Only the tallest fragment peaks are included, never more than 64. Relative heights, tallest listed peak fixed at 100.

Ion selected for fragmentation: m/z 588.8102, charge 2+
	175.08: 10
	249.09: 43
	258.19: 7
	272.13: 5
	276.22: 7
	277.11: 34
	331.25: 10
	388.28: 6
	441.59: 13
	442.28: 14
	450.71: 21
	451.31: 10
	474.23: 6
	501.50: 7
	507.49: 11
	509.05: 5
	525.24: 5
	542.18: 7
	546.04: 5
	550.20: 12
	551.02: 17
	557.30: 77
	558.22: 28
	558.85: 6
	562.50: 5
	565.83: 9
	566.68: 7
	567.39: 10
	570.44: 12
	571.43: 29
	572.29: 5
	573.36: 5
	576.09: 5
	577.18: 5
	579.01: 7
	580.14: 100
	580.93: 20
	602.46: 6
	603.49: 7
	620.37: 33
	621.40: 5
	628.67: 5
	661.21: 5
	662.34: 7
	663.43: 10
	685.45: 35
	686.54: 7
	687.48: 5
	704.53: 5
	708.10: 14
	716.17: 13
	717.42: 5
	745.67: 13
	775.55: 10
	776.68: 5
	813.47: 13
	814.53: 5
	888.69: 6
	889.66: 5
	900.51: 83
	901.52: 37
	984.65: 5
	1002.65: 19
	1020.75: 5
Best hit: YLSQQPWVR - 99%
Calculated monoisotopic mass: 1175.6087 Da | Error: -2.5 ppm | Share of listed intensity explained: 63% | Cleavages seen: 7 of 8 | Protein's organism: Trypanosoma brucei | Order taken from the database: W7-V8
Explained peaks: y1 = 175.08, a2 = 249.09, b2 = 277.11, y3-H2O = 442.28, y7 2+ = 450.71, b4-H2O = 474.23, y8 2+ = 507.49, y4 = 557.30, y4 M+1 = 558.22, parent-H2O 2+ = 580.14, b5-H2O = 602.46, b5 = 620.37, b5 M+1 = 621.40, y5 = 685.45, y5 M+1 = 686.54, b6 = 717.42, y6 = 813.47, y6 M+1 = 814.53, y7 = 900.51, y7 M+1 = 901.52, b8-H2O = 984.65, b8 = 1002.65

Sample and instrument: Source organism: Trypanosoma brucei brucei TREU927. Peptides were generated by digestion with trypsin. Mass spectrometer used: LTQ Orbitrap Elite. Expect fragment mass errors of up to 0.5 m/z.